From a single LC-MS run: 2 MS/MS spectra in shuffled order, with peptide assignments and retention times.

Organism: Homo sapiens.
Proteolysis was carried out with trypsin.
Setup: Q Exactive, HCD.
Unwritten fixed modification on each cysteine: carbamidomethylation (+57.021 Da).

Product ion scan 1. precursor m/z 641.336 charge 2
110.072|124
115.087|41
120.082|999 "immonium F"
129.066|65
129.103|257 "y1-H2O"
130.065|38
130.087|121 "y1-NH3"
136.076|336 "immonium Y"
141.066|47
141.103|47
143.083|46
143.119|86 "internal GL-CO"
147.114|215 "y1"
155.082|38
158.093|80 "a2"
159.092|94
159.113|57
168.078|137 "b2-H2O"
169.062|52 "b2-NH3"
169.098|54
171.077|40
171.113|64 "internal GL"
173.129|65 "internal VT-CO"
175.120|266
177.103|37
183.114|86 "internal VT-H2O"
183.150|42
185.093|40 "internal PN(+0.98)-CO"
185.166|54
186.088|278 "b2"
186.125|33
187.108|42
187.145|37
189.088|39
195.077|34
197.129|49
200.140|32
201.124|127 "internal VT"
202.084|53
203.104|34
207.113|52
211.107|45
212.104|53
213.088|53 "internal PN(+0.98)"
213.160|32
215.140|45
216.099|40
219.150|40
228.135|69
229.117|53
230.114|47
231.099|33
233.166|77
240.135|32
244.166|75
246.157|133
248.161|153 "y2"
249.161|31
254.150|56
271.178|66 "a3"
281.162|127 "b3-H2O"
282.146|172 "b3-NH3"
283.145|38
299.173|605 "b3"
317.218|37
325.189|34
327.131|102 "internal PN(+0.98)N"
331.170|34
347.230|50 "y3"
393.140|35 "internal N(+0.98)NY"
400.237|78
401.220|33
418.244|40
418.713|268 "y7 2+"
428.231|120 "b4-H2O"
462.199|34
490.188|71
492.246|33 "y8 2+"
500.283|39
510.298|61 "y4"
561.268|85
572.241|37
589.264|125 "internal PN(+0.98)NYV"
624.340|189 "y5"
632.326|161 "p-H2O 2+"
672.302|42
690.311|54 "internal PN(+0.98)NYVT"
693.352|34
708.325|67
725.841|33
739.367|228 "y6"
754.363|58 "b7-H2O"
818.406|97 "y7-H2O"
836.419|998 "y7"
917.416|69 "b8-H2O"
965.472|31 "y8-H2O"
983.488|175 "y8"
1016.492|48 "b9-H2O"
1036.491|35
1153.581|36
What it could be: {"QGLFPN(+0.98)NYVTK": "90%"}
RT: 47.2 min

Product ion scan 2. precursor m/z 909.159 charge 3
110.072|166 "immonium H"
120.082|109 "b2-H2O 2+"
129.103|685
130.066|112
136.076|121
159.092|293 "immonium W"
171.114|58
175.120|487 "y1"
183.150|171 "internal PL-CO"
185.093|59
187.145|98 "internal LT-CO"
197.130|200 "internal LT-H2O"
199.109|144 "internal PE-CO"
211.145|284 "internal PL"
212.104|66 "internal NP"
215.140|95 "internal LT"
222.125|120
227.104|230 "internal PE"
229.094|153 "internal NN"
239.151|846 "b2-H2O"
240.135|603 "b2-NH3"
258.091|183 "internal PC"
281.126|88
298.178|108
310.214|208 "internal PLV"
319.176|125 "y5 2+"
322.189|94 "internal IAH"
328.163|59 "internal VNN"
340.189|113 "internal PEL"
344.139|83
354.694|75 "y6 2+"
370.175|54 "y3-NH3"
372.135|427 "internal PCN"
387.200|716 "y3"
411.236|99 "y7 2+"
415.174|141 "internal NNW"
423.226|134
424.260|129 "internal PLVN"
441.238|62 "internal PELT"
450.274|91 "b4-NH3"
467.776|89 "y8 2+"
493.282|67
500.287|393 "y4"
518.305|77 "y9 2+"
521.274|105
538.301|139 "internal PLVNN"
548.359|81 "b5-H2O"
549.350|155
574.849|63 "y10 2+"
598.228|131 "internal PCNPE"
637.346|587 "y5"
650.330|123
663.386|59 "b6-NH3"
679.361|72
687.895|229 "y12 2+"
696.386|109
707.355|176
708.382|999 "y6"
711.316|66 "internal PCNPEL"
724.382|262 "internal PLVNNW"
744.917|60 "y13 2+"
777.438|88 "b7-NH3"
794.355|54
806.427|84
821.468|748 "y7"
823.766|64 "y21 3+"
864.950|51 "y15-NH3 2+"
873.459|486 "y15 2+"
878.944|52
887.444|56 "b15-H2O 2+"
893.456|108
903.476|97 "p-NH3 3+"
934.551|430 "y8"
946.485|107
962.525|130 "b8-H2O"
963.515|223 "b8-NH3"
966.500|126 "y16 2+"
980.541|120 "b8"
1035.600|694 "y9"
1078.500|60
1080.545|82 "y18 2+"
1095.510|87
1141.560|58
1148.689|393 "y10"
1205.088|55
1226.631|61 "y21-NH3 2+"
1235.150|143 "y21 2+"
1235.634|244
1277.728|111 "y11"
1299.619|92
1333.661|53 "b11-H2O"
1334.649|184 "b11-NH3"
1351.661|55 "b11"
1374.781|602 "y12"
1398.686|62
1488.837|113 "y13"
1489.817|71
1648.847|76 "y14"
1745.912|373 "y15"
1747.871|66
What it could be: {"QKPLVNNWPCNPELTLIAHLPDR": "90%"}
RT: 56.2 min